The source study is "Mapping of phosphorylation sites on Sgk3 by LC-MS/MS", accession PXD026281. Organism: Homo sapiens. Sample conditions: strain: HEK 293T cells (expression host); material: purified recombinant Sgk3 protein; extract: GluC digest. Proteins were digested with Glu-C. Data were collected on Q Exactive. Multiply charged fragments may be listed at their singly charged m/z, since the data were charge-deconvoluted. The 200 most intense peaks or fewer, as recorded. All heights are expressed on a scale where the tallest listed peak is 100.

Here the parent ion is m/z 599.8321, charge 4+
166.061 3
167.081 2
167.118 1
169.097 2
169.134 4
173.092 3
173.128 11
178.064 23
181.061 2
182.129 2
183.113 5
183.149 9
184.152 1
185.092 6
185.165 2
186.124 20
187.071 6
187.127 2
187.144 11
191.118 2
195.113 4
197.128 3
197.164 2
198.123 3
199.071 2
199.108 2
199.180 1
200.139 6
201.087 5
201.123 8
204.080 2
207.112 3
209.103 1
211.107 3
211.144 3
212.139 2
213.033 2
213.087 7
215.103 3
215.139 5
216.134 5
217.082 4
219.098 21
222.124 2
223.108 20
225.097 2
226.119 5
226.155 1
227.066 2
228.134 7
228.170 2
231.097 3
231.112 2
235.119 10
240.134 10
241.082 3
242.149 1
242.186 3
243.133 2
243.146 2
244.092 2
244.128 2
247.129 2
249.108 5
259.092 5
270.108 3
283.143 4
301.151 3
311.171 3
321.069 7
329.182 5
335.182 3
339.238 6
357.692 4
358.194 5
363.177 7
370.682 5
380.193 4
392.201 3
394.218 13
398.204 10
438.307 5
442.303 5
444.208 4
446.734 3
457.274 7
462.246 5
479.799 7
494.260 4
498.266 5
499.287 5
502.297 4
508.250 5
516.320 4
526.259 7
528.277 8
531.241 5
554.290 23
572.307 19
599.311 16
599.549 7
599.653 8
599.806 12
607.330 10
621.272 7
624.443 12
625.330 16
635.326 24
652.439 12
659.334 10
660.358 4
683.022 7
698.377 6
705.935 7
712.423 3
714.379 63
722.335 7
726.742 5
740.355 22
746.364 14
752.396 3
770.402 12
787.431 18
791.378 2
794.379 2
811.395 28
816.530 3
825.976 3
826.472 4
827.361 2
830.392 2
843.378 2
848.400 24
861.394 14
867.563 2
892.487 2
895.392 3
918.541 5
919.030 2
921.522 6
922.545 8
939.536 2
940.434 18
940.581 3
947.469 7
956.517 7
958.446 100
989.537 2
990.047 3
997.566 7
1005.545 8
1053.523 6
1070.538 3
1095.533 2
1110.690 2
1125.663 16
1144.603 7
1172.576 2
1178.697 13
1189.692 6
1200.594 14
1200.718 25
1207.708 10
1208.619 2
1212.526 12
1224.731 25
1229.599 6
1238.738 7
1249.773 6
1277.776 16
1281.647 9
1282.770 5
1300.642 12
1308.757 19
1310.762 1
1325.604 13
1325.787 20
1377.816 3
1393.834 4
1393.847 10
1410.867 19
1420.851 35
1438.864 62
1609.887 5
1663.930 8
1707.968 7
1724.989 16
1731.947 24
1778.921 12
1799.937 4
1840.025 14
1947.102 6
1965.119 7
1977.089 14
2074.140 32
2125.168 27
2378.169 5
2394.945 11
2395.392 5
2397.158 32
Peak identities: 219.098 = y2, 746.364 = y7, 861.394 = y8, 958.446 = y9, 1172.576 = y11, 1609.887 = y15, 200.139 = b2, 329.182 = b3, 457.274 = b4, 572.307 = b5, 659.334 = b6, 787.431 = b7, 394.218 = b7^2, 997.566 = b9, 499.287 = b9^2, 1125.663 = b10, 1224.731 = b11, 1325.787 = b12, 1438.864 = b13, 825.976 = b15^2, 1707.968 = b16, 918.541 = b17^2, 726.742 = b20^3, 201.087 = y2-H2O, 843.378 = y8-H2O, 940.434 = y9-H2O, 1053.523 = y10-H2O, 182.129 = b2-H2O, 183.113 = b2-NH3, 311.171 = b3-H2O, 554.290 = b5-H2O, 770.402 = b7-NH3, 1207.708 = b11-NH3, 1308.757 = b12-NH3, 1420.851 = b13-H2O, 1947.102 = b18-NH3, 1410.867 = a13, 270.108 = internal PDG, 301.151 = internal DGK, 339.238 = internal KPI, 398.204 = internal PDGK, 438.307 = internal PIKV, 442.303 = internal IKVT, 444.208 = internal AEKD, 526.259 = internal PDGKQ, 625.330 = internal PDGKQV, 652.439 = internal PIKVTL, 826.472 = b15^2 isotope
Top candidate: KAEKDSKPIKVTLPDGKQVDAE
How sure: confident
Next best: none close
Elemental formula: C104H178N28O36
Calculated mass: 2395.2959 Da
Error: +1.4 ppm
Share of listed intensity explained: 37%
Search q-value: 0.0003
Protein match: Threonine--tRNA ligase 1, cytoplasmic (TARS1, P26639)
Position in protein: 75-96
Taxon: Homo sapiens
Observed mass: 2395.299 Da
Residues the ladder does not order: K1-A2, P8-I9, Q18-D20, A21-E22